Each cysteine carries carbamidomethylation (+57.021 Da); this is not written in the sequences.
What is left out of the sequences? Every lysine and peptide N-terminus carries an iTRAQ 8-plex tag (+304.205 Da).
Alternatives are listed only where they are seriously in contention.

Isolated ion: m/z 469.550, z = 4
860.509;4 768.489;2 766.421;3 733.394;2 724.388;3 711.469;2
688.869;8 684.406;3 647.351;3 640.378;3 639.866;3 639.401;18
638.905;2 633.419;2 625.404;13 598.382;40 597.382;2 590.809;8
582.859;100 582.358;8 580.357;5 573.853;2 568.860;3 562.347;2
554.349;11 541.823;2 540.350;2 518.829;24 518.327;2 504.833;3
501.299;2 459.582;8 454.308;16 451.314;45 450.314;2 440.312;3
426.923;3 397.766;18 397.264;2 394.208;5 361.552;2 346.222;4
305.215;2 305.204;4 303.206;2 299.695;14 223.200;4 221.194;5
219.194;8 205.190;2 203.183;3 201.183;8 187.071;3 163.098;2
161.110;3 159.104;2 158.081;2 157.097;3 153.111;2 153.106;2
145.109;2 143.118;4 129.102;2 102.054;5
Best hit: GKLEAGIFK (almost certain)
Modified residues: only the fixed ones | Formula: C66[13C]21H147N20[15N]3O21
Matched peaks:
451.314	y_1
598.382	y_2
299.695	y_2^2+
711.469	y_3
768.489	y_4
397.766	b_2^2+
454.308	b_3^2+
518.829	b_4^2+
554.349	b_5^2+
582.859	b_6^2+
639.401	b_7^2+
573.853	b_6-H2O^2+
102.054	imm. E
305.215	cleaved tag

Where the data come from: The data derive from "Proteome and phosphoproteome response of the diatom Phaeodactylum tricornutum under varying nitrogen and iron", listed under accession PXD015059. Taxon: Phaeodactylum tricornutum. Experimental condition: material: cells; fraction: fraction 3. Spectra were acquired on LTQ Orbitrap Velos.